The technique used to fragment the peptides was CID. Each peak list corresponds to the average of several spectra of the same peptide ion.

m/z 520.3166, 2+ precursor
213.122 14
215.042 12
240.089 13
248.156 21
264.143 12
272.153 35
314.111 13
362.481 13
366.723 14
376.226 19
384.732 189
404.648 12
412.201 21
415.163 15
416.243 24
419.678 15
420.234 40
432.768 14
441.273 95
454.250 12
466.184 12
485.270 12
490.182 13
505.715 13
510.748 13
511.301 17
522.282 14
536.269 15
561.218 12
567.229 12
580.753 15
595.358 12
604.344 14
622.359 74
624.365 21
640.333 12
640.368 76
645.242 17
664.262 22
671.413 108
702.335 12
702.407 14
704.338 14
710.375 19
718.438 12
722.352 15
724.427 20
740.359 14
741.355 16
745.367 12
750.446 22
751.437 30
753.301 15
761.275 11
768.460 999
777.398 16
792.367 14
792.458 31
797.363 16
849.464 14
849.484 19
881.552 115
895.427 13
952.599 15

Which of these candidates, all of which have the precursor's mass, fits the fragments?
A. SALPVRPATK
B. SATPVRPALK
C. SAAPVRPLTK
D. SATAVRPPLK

A, sequence SALPVRPATK. Matching b and y ions: 11 for A, 3 for B, 5 for C and 3 for D.

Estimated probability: 99%
Peak assignments: 248.16: y2, 272.15: b3, 376.23: y7-NH3++, 384.73: y7++, 416.24: y4, 432.77: y8-NH3++, 441.27: y8++, 511.30: prec-H2O++, 622.36: PVRPAT internal, 624.37: b6, 671.41: y6, 750.45: y7-H2O, 751.44: y7-NH3, 768.46: y7, 792.46: b8, 881.55: y8, 952.60: y9